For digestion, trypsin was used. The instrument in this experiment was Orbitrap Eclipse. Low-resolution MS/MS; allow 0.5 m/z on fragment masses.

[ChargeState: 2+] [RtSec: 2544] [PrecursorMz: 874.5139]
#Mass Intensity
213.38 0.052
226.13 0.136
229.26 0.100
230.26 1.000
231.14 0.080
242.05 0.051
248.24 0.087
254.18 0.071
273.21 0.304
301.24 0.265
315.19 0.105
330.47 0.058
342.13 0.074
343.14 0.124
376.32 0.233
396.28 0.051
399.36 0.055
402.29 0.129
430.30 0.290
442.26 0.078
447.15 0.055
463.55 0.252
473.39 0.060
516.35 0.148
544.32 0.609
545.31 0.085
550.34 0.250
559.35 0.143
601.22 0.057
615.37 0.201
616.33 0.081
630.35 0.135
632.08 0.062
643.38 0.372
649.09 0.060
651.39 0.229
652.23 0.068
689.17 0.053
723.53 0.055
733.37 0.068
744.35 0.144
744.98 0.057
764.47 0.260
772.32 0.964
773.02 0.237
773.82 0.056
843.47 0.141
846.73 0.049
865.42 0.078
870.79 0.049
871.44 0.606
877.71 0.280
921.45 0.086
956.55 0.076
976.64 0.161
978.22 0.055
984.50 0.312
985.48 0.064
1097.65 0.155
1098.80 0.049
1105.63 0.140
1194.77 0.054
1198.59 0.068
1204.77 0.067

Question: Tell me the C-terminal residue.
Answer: Lysine [K].

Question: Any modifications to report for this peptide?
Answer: Yes, the peptide bears a TMT 6/10/11-plex tag on the N-terminus and a TMT 6/10/11-plex tag on K12.

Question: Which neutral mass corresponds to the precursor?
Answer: Evaluating 2 × (m/z − 1.00728) gives 1747.013 Da.

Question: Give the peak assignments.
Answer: 273.21 = a1; 301.24 = b1; 376.32 = y1; 402.29 = a2; 430.30 = b2; 516.35 = a3; 544.32 = b3; 545.31 = b3 iso1; 550.34 = y3; 615.37 = a4; 643.38 = b4; 651.39 = y4; 652.23 = y4 iso1; 744.35 = a5; 764.47 = y5; 772.32 = b5; 843.47 = a6; 871.44 = b6; 877.71 = y6; 956.55 = a7; 976.64 = y7; 984.50 = b7; 985.48 = b7 iso1; 1097.65 = b8; 1098.80 = b8 iso1; 1105.63 = y8; 1198.59 = b9; 1204.77 = y9

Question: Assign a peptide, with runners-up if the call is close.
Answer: (tmt)-AENVEVILTSSK(tmt) (confidence 0.99)

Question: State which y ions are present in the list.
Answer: y1, y3, y4, y5, y6, y7, y8 and y9.